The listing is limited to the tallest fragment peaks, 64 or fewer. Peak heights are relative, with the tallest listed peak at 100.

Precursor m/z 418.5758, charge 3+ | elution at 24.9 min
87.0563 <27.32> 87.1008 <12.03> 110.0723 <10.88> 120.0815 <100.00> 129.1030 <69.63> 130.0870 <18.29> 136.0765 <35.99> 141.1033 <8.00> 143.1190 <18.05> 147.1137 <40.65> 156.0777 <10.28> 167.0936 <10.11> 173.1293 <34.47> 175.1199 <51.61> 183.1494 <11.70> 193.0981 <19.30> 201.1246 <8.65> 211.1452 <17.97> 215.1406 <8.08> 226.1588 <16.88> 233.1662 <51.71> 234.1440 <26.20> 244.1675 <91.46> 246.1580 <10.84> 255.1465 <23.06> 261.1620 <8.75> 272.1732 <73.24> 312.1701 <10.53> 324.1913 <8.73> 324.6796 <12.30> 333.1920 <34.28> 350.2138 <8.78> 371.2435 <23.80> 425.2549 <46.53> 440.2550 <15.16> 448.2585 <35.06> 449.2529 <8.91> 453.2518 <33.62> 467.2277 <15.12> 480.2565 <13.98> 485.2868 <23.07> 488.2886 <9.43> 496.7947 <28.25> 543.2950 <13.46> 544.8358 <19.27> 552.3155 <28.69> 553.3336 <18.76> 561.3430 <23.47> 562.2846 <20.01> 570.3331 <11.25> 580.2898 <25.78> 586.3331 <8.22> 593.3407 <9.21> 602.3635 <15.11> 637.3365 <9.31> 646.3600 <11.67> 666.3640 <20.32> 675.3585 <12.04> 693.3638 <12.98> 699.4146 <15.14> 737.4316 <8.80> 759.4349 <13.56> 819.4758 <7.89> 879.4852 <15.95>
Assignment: [+57.0215]-LQHGSILGFPK
Posterior probability: 40%
Other possibilities: LQH[+57.0215]GSILGFPK (confidence 30%)
Same sequence; the site is what is uncertain.
Neutral mass: 1252.706 Da
Marked peaks, taking the likeliest candidate: y1 = 147.1137, y2 = 244.1675, y4 = 448.2585, y5 = 561.3430, b5 = 580.2898, y1-H2O = 129.1030, y1-NH3 = 130.0870, b6-H2O = 675.3585, a1 = 143.1190, immonium H = 110.0723, immonium F = 120.0815

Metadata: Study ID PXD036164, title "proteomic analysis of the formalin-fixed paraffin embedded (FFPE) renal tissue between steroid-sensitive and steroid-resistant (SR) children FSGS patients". Sample: Homo sapiens. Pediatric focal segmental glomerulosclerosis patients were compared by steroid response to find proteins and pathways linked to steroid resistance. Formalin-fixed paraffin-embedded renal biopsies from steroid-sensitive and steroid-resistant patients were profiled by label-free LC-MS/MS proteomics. FFPE sections deparaffinized (xylene, ethanol series), lysed/reduced/alkylated at 99°C, trypsin digested, C18 desalted; EASY-nLC 1200 C18 75 min gradient on Q Exactive HF-X, DDA, HCD. Sample details: material: kidney biopsy, formalin-fixed paraffin-embedded; clinical group: focal segmental glomerulosclerosis (children). Proteolytic enzyme: trypsin. Fragmentation was carried out by HCD.